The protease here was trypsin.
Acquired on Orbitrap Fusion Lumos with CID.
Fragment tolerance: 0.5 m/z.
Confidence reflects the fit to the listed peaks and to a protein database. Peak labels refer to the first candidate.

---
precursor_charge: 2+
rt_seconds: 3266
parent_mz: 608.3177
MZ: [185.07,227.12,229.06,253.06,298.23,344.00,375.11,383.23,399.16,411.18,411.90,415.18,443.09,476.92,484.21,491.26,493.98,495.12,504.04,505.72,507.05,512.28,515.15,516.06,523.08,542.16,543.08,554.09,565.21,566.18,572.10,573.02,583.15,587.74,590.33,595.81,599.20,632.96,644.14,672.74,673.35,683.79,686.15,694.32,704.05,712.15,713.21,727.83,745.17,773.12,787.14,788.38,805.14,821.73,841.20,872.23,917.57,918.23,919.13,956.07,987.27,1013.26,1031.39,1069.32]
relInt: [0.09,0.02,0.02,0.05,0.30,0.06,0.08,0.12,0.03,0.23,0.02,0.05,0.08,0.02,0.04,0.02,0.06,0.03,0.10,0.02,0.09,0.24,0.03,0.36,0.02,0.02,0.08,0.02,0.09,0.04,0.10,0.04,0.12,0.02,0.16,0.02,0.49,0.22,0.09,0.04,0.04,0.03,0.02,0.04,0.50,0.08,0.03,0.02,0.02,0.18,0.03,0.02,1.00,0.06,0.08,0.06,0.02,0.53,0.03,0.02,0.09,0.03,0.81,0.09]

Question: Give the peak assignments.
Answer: 375.11 (y2), 504.04 (y3), 632.96 (y4), 704.05 (y5), 805.14 (y6), 918.23 (y7), 1031.39 (y8), 516.06 (y8²⁺), 185.07 (b2), 298.23 (b3), 411.18 (b4), 512.28 (b5), 583.15 (b6), 712.15 (b7), 841.20 (b8), 1069.32 (b9), 686.15 (y5-H2O), 787.14 (y6-H2O), 1013.26 (y8-H2O), 507.05 (y8-H2O²⁺), 565.21 (b6-H2O), 694.32 (b7-H2O), 383.23 (a4), 484.21 (a5), 599.20 (parent-H2O²⁺), 566.18 (b6-H2O M+1), 713.21 (b7 M+1), 919.13 (y7 M+1)

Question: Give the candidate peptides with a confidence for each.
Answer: AILLTAEEC(nem)K
Estimated probability: 0.99

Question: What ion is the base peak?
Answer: The m/z 805.14 peak is y6, meaning the last 6 residues (TAEECK), charge 1+.

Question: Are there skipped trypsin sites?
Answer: The peptide contains none.

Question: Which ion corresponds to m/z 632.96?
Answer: The annotation at m/z 632.96 is y4, which stands for the last 4 residues (EECK), charge 1+.